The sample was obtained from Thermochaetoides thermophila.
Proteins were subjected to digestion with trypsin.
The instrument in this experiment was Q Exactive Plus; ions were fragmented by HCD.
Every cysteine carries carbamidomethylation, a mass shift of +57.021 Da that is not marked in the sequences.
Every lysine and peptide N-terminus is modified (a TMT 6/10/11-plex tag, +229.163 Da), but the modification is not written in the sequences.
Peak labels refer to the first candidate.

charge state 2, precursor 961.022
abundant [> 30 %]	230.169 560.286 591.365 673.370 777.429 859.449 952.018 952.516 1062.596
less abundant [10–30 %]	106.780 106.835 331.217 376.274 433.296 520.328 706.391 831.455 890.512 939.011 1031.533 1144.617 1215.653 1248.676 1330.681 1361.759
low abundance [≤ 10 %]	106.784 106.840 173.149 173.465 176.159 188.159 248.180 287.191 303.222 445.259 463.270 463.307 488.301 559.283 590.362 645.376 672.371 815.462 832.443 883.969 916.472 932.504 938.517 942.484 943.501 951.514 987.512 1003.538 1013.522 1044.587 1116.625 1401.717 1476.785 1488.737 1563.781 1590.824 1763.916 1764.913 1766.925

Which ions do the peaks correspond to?
y1 +K 376.274
y2 +G 433.296
y3 +S 520.328
y4 +A 591.365
y5 +D 706.391
y6 +A 777.429
y7 +L 890.512
y9 +TA 1062.596
y10 +W 1248.676
y11 +L 1361.759
y12 +D 1476.785
y13 +N 1590.824
b1 +T 331.217
b2 +N 445.259
b3 +D 560.286
b4 +L 673.370
b5 +W 859.449
b7 +TA 1031.533
b8 +L 1144.617
b9 +A 1215.653
b10 +D 1330.681
b11 +A 1401.717
b12 +S 1488.737
y9-H2O 1044.587
b6-H2O 942.484
b7-H2O 1013.522
a1 303.222
a4 645.376
a5 831.455
a7 1003.538
a8 1116.625
parent-H2O(2+) 952.018
parent-NH3(2+) 952.516
cleaved tag 230.169

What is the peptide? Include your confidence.
TNDLWTALADASGK
Assignment confidence: almost certain, 99%

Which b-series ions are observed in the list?
b1, b2, b3, b4, b5, b7, b8, b9, b10, b11 and b12.

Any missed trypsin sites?
None were missed.

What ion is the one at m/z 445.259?
m/z 445.259 = b2; the first 2 residues (TN), charge 1+.

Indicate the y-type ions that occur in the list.
y1, y2, y3, y4, y5, y6, y7, y9, y10, y11, y12 and y13.